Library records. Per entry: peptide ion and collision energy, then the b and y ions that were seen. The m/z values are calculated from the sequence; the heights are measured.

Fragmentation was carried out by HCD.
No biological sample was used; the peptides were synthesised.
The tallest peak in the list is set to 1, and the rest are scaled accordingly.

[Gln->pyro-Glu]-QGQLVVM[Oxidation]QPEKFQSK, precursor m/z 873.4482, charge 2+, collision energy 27
147.1128  0.07 "y1"
234.1448  0.24 "y2"
297.1194  0.78 "b3"
362.2034  0.09 "y3"
410.2034  0.89 "b4"
509.2718  1.00 "y4"
569.7817  0.11 "y9 2+"
608.3402  0.34 "b6"
619.3159  0.22 "y10 2+"
637.3668  0.12 "y5"
668.8501  0.19 "y11 2+"
725.3922  0.10 "y12 2+"
755.3756  0.10 "b7"
766.4094  0.03 "y6"
800.3954  0.02 "b14 2+"
863.4622  0.68 "y7"
883.4342  0.03 "b8"
991.5208  0.15 "y8"
1138.5562  0.37 "y9"
1237.6245  0.58 "y10"
1336.6930  0.12 "y11"
1384.6930  0.08 "b12"
1449.7770  0.03 "y12"
1512.7516  0.09 "b13"

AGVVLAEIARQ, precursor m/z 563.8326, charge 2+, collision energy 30
147.0764  0.08 "y1"
228.1343  0.52 "b3"
303.1775  0.06 "y2"
327.2027  0.27 "b4"
374.2146  0.13 "y3"
400.7349  0.02 "y7 2+"
440.2867  0.06 "b5"
487.2987  0.17 "y4"
511.3239  0.02 "b6"
616.3413  0.36 "y5"
640.3665  0.02 "b7"
687.3784  0.79 "y6"
800.4625  1.00 "y7"
899.5309  0.05 "y8"
980.5887  0.03 "b10"

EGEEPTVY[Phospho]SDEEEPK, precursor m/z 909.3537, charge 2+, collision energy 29
187.0713  0.04 "b2"
244.1656  0.22 "y2"
316.1139  0.16 "b3"
373.2082  0.04 "y3"
445.1565  0.05 "b4"
502.2508  0.05 "y4"
631.2933  0.05 "y5"
687.2791  1.00 "y11 2+"
833.3523  0.16 "y7"
1076.3820  0.48 "y8"
1175.4504  0.16 "y9"
1276.4980  0.13 "y10"
1373.5508  0.65 "y11"

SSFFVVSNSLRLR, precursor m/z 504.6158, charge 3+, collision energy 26
175.0713  0.10 "b2"
175.1190  0.02 "y1"
322.1397  0.07 "b3"
379.7352  0.02 "y6 2+"
423.2512  0.10 "y7 2+"
469.2082  0.03 "b4"
472.7854  0.44 "y8 2+"
522.3196  0.82 "y9 2+"
568.2766  0.01 "b5"
595.8538  1.00 "y10 2+"
669.3881  0.52 "y11 2+"
712.9041  0.06 "y12 2+"

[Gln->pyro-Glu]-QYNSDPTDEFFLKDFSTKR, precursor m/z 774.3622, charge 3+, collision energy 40
175.1190  0.67 "y1"
275.1026  0.45 "b2"
303.2139  0.11 "y2"
389.1456  0.71 "b3"
404.2616  0.09 "y3"
441.2456  0.11 "y7 2+"
476.1776  0.12 "b4"
491.2936  0.22 "y4"
497.7876  0.06 "y8 2+"
571.3218  0.08 "y9 2+"
638.3621  1.00 "y5"
644.8561  0.08 "y10 2+"
753.3890  0.72 "y6"
766.8908  0.08 "y12 2+"
817.4147  0.08 "y13 2+"
865.9410  0.21 "y14 2+"
881.4839  0.65 "y7"
994.5680  0.53 "y8"
1141.6365  0.49 "y9"
1288.7048  0.25 "y10"
1417.7474  0.11 "y11"
1532.7744  0.09 "y12"
1633.8220  0.06 "y13"

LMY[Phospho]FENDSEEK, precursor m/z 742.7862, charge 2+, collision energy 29
147.1128  0.22 "y1"
245.1318  0.22 "b2"
276.1554  0.07 "y2"
488.1615  0.38 "b3"
492.2300  0.17 "y4"
607.2570  0.14 "y5"
686.2441  0.29 "y10 2+"
721.2999  0.19 "y6"
850.3425  0.23 "y7"
997.4109  0.46 "y8"
1240.4406  1.00 "y9"
1371.4811  0.13 "y10"

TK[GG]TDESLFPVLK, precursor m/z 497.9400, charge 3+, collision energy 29
147.1128  0.09 "y1"
228.6627  0.17 "y4 2+"
260.1969  0.26 "y2"
302.1969  0.14 "y5 2+"
344.1928  0.17 "b2"
345.1587  0.01 "b5 2+"
359.2653  0.07 "y3"
388.6747  0.04 "b6 2+"
445.2405  0.04 "b3"
456.3181  1.00 "y4"
560.2675  0.10 "b4"
603.3865  0.78 "y5"
689.3101  0.15 "b5"
716.4705  0.19 "y6"
776.3421  0.40 "b6"
803.5026  0.12 "y7"
889.4261  0.26 "b7"
932.5452  0.02 "y8"
1036.4945  0.02 "b8"

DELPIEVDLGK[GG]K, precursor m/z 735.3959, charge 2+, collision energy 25
147.1128  0.01 "y1"
245.0768  0.38 "b2"
358.1609  0.11 "b3"
446.2722  0.04 "y3"
455.2137  0.03 "b4"
556.8192  1.00 "y9 2+"
559.3562  0.04 "y4"
568.2977  0.01 "b5"
613.3611  0.19 "y10 2+"
674.3832  0.07 "y5"
697.3403  0.02 "b6"
773.4516  0.06 "y6"
796.4087  0.01 "b7"
902.4942  0.09 "y7"
1015.5782  0.03 "y8"
1112.6310  0.35 "y9"

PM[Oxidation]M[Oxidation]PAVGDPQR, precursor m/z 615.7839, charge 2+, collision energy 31
175.1190  0.07 "y1"
245.0954  0.42 "b2"
392.1308  0.34 "b3"
400.2303  1.00 "y3"
420.2221  0.05 "y8 2+"
493.7398  0.06 "y9 2+"
515.2573  0.05 "y4"
560.2207  0.04 "b5"
567.2575  0.07 "y10 2+"
572.2787  0.19 "y5"
659.2891  0.07 "b6"
671.3471  0.08 "y6"
742.3842  0.05 "y7"
831.3375  0.17 "b8"
839.4370  0.71 "y8"
986.4724  0.20 "y9"

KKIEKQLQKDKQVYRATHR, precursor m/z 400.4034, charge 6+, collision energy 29
129.1022  1.00 "b2 2+"
156.5926  0.03 "y2 2+"
175.1190  0.47 "y1"
242.6350  0.01 "y4 2+"
257.1972  0.02 "b2"
268.4806  0.01 "y6 3+"
290.1920  0.02 "b7 3+"
301.5034  0.02 "y7 3+"
312.1779  0.09 "y2"
314.2130  0.03 "b5 2+"
320.6855  0.06 "y5 2+"
344.1895  0.01 "y8 3+"
378.2423  0.03 "b6 2+"
386.8879  0.12 "y9 3+"
402.2172  0.70 "y6 2+"
413.2256  0.04 "y3"
413.9188  0.03 "b10 3+"
425.2302  0.15 "y10 3+"
434.7844  0.03 "b7 2+"
451.7514  0.85 "y7 2+"
456.6172  0.01 "b11 3+"
467.9285  0.25 "y11 3+"
484.2627  0.08 "y4"
510.6147  0.04 "y12 3+"
515.7807  0.33 "y8 2+"
548.3094  0.09 "y13 3+"
579.8282  0.14 "y9 2+"
590.9956  0.02 "y14 3+"
620.3746  0.05 "b10 2+"
637.3416  0.15 "y10 2+"
676.7081  0.02 "y16 3+"
701.3891  0.03 "y11 2+"

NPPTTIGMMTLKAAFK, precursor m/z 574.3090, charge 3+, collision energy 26
147.1128  0.04 "y1"
212.1030  0.12 "b2"
294.1812  0.03 "y2"
389.7447  0.02 "y7 2+"
436.2554  0.03 "y4"
455.2650  0.03 "y8 2+"
520.7852  0.03 "y9 2+"
549.2960  0.29 "y10 2+"
564.3504  0.04 "y5"
605.8380  0.17 "y11 2+"
656.3618  0.13 "y12 2+"
677.4344  0.03 "y6"
706.8856  0.18 "y13 2+"
755.4120  1.00 "y14 2+"
778.4822  0.05 "y7"
803.9384  0.05 "y15 2+"
909.5226  0.04 "y8"
1097.5846  0.07 "y10"

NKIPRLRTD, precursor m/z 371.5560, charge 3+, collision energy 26
243.1452  0.03 "b2"
356.2292  0.03 "b3"
379.2194  0.60 "y6 2+"
435.7614  1.00 "y7 2+"
499.8089  0.80 "y8 2+"
504.2776  0.02 "y4"
757.4315  0.01 "y6"

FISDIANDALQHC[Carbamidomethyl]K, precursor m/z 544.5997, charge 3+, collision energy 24
261.1598  0.12 "b2"
307.1435  0.02 "y2"
444.2024  0.02 "y3"
528.7482  0.05 "y9 2+"
572.2609  0.01 "y4"
585.2902  0.06 "y10 2+"
642.8037  0.05 "y11 2+"
685.3450  0.02 "y5"
686.3197  1.00 "y12 2+"
742.8618  0.07 "y13 2+"
756.3821  0.02 "y6"
871.4091  0.01 "y7"
985.4520  0.02 "y8"
1056.4891  0.02 "y9"